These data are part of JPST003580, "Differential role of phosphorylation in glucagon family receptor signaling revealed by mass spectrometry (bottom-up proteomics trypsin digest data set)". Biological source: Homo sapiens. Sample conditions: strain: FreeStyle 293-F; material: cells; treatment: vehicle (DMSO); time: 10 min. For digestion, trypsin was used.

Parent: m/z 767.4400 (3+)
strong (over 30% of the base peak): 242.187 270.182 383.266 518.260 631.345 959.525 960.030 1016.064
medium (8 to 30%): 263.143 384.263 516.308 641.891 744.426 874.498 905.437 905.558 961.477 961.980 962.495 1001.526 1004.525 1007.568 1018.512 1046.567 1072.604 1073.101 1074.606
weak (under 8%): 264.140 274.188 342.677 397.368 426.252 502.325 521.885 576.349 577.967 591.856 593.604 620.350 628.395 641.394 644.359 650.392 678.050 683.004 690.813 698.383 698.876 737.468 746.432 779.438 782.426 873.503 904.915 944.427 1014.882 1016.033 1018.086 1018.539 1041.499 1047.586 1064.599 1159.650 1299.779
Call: [Carbamidomethyl]-VLLPTRPAPPTVEQILEDVR - 0.80; else other - 0.20
Observed mass: 2299.298 Da
Peak identities: 960.030 y17++ iso1; 959.525 y17++; 1016.064 y18++; 383.266 b3; 631.345 y5; 270.182 b2; 242.187 a2; 518.260 y4; 1073.101 y19++ iso1; 744.426 y6; 1001.526 y8; 1072.604 y19++; 905.558 b8; 641.891 b12-H2O++ iso1; 274.188 y2; 782.426 y14++; 1299.779 b12; 650.392 b12++; 698.383 y12++; 641.394 b12-H2O++; 620.350 int PTRPAP; 591.856 b11-H2O++; 737.468 b6